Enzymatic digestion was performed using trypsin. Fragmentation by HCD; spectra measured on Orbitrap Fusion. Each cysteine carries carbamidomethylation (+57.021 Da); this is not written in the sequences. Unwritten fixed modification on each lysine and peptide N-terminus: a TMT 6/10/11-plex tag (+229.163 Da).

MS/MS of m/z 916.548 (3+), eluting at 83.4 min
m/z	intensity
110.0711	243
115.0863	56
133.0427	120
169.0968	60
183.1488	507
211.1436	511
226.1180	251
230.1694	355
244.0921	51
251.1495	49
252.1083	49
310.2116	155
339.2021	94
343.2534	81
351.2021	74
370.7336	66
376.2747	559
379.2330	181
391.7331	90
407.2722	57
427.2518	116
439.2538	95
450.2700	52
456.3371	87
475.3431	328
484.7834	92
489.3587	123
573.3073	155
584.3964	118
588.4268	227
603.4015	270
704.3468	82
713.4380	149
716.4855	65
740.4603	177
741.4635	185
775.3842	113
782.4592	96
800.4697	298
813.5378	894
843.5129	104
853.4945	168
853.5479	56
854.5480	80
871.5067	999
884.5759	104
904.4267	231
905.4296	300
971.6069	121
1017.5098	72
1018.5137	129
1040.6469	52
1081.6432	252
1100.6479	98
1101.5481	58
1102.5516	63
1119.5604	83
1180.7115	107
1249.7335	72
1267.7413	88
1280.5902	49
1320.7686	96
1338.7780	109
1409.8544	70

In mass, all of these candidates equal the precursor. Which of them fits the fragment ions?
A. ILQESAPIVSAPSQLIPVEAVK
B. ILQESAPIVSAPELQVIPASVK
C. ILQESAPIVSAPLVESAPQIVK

C

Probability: 0.99
Ions assigned: 169.0968 [internal-AP], 183.1488 [internal-PI-CO], 211.1436 [internal-PI], 226.1180 [internal-PQ], 230.1694 [intact tag], 310.2116 [internal-PIV], 339.2021 [internal-PQI], 343.2534 [b1], 376.2747 [y1], 407.2722 [y5++], 439.2538 [internal-PLVE], 456.3371 [b2], 475.3431 [y2], 584.3964 [b3], 588.4268 [y3], 713.4380 [b4], 716.4855 [y4], 782.4592 [b5-H2O], 800.4697 [b5], 813.5378 [y5], 843.5129 [a6], 853.4945 [b6-H2O], 871.5067 [b6], 884.5759 [y6], 971.6069 [y7], 1081.6432 [b8], 1100.6479 [y8], 1180.7115 [b9], 1249.7335 [b10-H2O], 1267.7413 [b10], 1320.7686 [b11-H2O], 1338.7780 [b11], 1409.8544 [y11]